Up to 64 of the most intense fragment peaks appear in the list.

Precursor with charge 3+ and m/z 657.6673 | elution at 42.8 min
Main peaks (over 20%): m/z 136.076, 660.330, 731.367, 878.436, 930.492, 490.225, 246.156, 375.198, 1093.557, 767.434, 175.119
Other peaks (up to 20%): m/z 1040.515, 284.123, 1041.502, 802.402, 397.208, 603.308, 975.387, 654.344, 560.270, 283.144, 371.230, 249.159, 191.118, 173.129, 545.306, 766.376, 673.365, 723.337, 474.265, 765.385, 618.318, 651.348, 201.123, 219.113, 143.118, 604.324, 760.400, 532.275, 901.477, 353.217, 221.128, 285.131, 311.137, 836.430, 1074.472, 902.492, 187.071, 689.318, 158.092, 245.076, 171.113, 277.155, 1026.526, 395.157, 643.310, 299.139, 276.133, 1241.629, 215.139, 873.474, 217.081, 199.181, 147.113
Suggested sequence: KLEPGELYYFAGIDEAR [0.99]
Formula: C91H135N21O28
Theoretical neutral mass: 1969.9785 Da
Precursor error: +0.8 ppm
Bonds covered: 12 of 16
Measured neutral mass: 1969.980 Da
Peptide ends: one end was not made by the enzyme
Ion assignments: 175.12 y1, 246.16 y2, 375.20 y3, 490.23 y4, 603.31 y5, 660.33 y6, 731.37 y7, 878.44 y8, 1041.50 y9, 371.23 b3, 654.34 b6, 767.43 b7, 930.49 b8, 1093.56 b9, 158.09 y1-NH3, 643.31 y6-NH3, 353.22 b3-H2O, 902.49 a8, 143.12 internal GI-CO, 171.11 internal GI, 187.07 internal GE, 191.12 internal FA-CO, 217.08 internal DE-CO, 219.11 internal FA, 245.08 internal DE, 249.16 internal LY-CO, 276.13 internal FAG, 277.16 internal LY, 283.14 internal YF-CO, 284.12 internal EPG, 311.14 internal YF, 397.21 internal LEPG, 560.27 internal PGELY, 723.34 internal PGELYY, 136.08 Y immonium

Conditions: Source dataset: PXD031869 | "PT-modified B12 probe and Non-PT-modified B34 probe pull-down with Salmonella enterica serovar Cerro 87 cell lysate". Organism(s): Salmonella enterica subsp. enterica serovar Cerro. Experimental condition: strain: Cerro 87; material: cell lysate pull-down; medium: LB; treatment: PT-modified DNA probe B12 pull-down. Protein cleavage by trypsin. Acquisition instrument: Q Exactive.